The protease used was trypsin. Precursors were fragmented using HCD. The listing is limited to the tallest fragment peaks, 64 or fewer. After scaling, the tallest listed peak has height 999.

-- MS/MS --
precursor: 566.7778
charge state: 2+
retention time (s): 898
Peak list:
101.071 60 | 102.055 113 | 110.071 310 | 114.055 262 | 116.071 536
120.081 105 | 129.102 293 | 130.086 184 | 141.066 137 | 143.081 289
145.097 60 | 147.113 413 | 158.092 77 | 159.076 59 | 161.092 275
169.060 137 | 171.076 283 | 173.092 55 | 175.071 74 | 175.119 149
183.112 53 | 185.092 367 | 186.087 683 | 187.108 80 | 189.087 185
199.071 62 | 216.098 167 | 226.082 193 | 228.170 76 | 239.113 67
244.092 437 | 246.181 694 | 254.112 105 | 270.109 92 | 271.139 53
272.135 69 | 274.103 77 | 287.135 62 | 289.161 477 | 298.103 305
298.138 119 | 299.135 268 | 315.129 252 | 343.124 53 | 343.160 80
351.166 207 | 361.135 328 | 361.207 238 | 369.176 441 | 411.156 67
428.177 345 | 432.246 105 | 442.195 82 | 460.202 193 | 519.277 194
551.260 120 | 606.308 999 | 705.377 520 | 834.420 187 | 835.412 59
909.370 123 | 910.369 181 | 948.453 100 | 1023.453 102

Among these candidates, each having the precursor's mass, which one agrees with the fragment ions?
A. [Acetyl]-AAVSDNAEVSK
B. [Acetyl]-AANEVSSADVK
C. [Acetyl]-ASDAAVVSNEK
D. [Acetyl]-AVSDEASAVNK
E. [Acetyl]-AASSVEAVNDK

[Acetyl]-AANEVSSADVK, listed as B.

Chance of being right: 99%
Peak assignments:
| m/z | ion |
|---|---|
| 102.06 | immonium E |
| 114.06 | b1 |
| 129.10 | y1-H2O |
| 130.09 | y1-NH3 |
| 147.11 | y1 |
| 185.09 | b2 |
| 228.17 | y2-H2O |
| 246.18 | y2 |
| 271.14 | a3 |
| 274.10 | SAD internal |
| 299.14 | b3 |
| 315.13 | ANE internal |
| 343.16 | NEV internal |
| 361.14 | SSAD internal |
| 361.21 | y3 |
| 428.18 | b4 |
| 432.25 | y4 |
| 519.28 | y5 |
| 606.31 | y6 |
| 705.38 | y7 |
| 834.42 | y8 |